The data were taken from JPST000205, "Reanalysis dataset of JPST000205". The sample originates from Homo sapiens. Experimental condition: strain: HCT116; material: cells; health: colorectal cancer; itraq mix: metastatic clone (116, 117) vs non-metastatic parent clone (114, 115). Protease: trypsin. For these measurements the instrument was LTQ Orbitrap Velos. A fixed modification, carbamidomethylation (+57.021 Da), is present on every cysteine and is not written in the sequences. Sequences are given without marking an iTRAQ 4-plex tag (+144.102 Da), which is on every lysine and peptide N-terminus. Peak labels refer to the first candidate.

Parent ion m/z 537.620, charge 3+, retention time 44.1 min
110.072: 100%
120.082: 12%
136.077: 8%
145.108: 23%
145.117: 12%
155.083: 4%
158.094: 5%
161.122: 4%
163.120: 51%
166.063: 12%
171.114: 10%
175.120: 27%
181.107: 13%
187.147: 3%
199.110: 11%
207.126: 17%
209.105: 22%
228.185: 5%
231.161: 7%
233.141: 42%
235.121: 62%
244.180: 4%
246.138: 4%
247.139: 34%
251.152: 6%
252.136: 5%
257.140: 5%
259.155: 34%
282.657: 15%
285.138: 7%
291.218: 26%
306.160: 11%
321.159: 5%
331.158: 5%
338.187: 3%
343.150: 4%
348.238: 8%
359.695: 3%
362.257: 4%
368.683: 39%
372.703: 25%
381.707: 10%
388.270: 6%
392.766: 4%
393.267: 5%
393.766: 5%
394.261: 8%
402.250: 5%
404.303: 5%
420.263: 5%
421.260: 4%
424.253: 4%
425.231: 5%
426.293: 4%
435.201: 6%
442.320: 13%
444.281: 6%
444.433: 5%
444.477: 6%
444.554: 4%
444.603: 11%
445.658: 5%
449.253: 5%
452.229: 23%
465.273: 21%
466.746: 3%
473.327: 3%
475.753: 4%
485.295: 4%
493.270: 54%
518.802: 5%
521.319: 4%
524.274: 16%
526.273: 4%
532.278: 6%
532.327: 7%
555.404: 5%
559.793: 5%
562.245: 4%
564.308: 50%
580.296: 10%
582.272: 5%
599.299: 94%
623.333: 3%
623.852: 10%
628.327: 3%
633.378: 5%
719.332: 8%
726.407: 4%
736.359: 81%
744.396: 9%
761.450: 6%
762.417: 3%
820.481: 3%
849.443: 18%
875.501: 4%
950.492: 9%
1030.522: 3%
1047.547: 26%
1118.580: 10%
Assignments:
175.120	y1 +R
338.187	y2 +Y
452.229	y3 +N
599.299	y4 +F
736.359	y5 +H
368.683	y5^2
849.443	y6 +I
425.231	y6^2
950.492	y7 +T
475.753	y7^2
1047.547	y8 +P
524.274	y8^2
1118.580	y9 +A
559.793	y9^2
628.327	y10^2 +H
259.155	b1 +N
493.270	b3 +PH
247.139	b3^2
564.308	b4 +A
282.657	b4^2
762.417	b6 +PT
381.707	b6^2
875.501	b7 +I
158.094	y1-NH3
321.159	y2-NH3
435.201	y3-NH3
582.272	y4-NH3
719.332	y5-NH3
466.746	y7-H2O^2
1030.522	y8-NH3
744.396	b6-H2O
372.703	b6-H2O^2
231.161	a1
465.273	a3
171.114	int(PT-CO)
199.110	int(PT)
207.126	int(PH-CO)
209.105	int(HA)
235.121	int(PH)
251.152	int(IH)
257.140	int(HF-CO)
285.138	int(HF)
306.160	int(PHA)
449.253	int(PTIH)
562.245	int(HFNY)
110.072	H immonium
120.082	F immonium
136.077	Y immonium
Proposed peptides:
1) NPHAPTIHFNYR [90%]
PTMs: only the fixed ones
Monoisotopic mass: 1609.8235 Da
Share of listed intensity explained: 69%
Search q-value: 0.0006
From protein: Oxygen-dependent coproporphyrinogen-III oxidase, mitochondrial (CPOX, P36551)
Residues: 251-262
Organism: Homo sapiens